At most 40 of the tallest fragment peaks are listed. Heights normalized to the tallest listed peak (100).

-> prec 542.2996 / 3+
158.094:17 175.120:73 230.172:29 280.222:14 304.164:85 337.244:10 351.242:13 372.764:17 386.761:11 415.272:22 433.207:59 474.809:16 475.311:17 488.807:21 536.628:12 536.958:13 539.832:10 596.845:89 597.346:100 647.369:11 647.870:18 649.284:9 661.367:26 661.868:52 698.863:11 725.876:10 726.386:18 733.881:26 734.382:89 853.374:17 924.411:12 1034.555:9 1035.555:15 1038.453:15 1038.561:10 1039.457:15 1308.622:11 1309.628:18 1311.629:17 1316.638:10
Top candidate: (+229.16)-K(+229.16)NAGFTDEER
Est. probability: 99%
Modifications: a TMT 6/10/11-plex tag on the N-terminus and a TMT 6/10/11-plex tag on K1; Share of listed intensity explained: 61%; Cleavages seen: 8 of 9; Protein match: Exodeoxyribonuclease III Xth (Dhaf_4586, B8FWT9); Location: 162-171; Protein's organism: Desulfitobacterium hafniense; Measured neutral mass: 1623.877 Da; Stretches of unproven order: T6-D7
Labelled peaks: 597.346 b7^2 iso1, 596.845 b7^2, 304.164 y2, 175.120 y1, 433.207 y3, 230.172 tag ion, 661.367 b8^2, 415.272 b4^2, 488.807 b5^2, 853.374 y7, 158.094 y1-17, 1038.453 y9, 1039.457 y9 iso1, 536.958 prec-17^3 iso1, 351.242 b2^2, 536.628 prec-17^3, 924.411 y8, 386.761 b3^2, 649.284 y5

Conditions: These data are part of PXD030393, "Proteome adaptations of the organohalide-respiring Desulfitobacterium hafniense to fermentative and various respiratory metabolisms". The sample is from Desulfitobacterium hafniense DCB-2. Digested with trypsin. Instrument: Orbitrap Fusion Lumos (fragmentation by HCD).